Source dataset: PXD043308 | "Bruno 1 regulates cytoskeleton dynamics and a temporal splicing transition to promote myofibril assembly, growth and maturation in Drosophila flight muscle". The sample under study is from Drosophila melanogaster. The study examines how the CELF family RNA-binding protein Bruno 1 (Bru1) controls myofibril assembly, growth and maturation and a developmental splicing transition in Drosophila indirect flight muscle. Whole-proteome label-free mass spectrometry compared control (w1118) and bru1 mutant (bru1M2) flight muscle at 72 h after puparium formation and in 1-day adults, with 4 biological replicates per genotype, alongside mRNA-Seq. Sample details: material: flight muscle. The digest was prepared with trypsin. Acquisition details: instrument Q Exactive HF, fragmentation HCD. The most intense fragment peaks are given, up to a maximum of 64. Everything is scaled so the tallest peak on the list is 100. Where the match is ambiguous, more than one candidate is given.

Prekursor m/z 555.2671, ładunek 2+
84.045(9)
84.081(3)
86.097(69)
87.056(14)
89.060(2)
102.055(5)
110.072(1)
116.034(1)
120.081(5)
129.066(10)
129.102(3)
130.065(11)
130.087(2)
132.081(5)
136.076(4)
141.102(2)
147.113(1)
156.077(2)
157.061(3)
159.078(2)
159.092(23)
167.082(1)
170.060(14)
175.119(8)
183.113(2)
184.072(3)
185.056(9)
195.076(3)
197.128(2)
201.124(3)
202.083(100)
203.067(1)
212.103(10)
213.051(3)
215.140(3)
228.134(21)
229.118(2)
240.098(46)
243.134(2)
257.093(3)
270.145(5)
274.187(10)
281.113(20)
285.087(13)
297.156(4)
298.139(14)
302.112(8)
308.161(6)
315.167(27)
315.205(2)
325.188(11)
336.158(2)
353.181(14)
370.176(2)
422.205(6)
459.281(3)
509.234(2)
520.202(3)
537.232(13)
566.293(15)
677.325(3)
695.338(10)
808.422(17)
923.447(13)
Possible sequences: {"WDLEYEVR": "99%"}
Mods: none
Formula: C51H72N12O16
Backbone bonds with an ion: 6 of 7
Taxon: Drosophila melanogaster
Measured neutral mass: 1108.520 Da
Fragment matches: 175.119 -> y1; 274.187 -> y2; 566.293 -> y4; 695.338 -> y5; 808.422 -> y6; 923.447 -> y7; 302.112 -> b2; 677.325 -> y5-H2O; 84.045 -> Imm-E-H2O; 86.097 -> Imm-L/I; 102.055 -> Imm-E; 136.076 -> Imm-Y; 159.092 -> Imm-W